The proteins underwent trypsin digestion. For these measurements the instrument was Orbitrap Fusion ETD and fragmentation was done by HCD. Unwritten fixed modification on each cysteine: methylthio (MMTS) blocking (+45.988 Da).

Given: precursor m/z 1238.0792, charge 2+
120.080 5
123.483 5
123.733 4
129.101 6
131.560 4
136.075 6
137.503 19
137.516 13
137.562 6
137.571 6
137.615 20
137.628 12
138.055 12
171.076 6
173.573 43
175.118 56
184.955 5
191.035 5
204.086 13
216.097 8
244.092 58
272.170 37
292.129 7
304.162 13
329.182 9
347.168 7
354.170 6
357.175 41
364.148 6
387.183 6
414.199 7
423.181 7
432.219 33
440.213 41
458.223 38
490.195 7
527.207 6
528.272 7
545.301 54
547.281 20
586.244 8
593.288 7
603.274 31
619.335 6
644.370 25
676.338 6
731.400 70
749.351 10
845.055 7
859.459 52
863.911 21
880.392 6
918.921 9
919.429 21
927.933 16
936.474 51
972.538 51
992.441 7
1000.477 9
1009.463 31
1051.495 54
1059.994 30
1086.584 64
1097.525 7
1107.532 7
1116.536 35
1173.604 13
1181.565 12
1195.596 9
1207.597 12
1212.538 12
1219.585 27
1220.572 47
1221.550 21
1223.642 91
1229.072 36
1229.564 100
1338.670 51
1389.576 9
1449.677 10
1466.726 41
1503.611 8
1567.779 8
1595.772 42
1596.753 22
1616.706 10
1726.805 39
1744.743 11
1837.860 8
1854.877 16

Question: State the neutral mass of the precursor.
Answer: That works out to 2474.144 Da: (m/z − 1.00728) × 2.

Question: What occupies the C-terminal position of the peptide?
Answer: R = arginine.

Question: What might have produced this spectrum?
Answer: NELTYQMEQDHNLQSVLQER
Est. probability: 99%

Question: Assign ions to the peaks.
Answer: 1229.564 prec-NH3++, 1223.642 y10, 731.400 y6, 1086.584 y9, 244.092 b2, 175.118 y1, 545.301 y4, 859.459 y7, 972.538 y8, 1338.670 y11, 1595.772 y13, 1466.726 y12, 357.175 b3, 440.213 b4-H2O, 1726.805 y14, 458.223 b4, 1229.072 prec-H2O++, 1116.536 y18++, 432.219 y3, 1009.463 y16++, 603.274 b5-H2O, 1059.994 y17++, 644.370 y5, 863.911 y14++, 919.429 y15-NH3++, 1854.877 y15, 927.933 y15++, 304.162 y2, 1744.743 b14, 1616.706 b13, 749.351 b6, 329.182 a3, 1389.576 b11, 1503.611 b12, 1837.860 y15-NH3, 216.097 a2, 292.129 int(YQ), 1107.532 y18-H2O++, 528.272 y4-NH3, 880.392 b7, 136.075 Imm-Y

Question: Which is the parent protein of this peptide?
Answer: ATP-dependent RNA helicase A (Dhx9, O70133), residues 368 to 387.